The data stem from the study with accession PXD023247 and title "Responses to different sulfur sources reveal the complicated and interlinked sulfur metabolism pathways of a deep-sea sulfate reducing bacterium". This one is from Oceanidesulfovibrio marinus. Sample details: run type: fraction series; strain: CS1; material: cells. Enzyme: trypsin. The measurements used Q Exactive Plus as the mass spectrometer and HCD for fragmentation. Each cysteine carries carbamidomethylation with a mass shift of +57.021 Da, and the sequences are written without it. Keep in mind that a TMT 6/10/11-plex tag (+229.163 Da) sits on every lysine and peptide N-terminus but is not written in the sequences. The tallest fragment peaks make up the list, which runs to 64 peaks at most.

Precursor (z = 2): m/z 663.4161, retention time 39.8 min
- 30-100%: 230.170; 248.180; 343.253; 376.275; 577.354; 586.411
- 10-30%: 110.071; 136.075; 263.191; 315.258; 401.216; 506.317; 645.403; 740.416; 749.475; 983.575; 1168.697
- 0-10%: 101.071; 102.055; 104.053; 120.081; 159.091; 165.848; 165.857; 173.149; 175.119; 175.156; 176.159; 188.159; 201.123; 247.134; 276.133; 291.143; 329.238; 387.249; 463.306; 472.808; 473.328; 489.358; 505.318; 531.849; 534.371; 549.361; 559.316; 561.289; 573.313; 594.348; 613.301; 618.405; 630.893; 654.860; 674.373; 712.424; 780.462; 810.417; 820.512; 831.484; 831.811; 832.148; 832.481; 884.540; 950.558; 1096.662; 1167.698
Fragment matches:
376.275	y1
489.358	y2
586.411	y3
749.475	y4
820.512	y5
983.575	y6
343.253	b1
506.317	b2
577.354	b3
740.416	b4
950.558	b6
315.258	a1
549.361	a3
712.424	a4
136.075	imm. Y
230.170	whole tag
Peptide matches:
* IYAYPIK - 0.99
PTMs: only the fixed ones
Molecular formula: C60[13C]8H106N10[15N]2O14
Calculated monoisotopic mass: 1324.8161 Da
Matched intensity: 51%
Bond coverage: 6 of 6
Order not shown by the fragments: none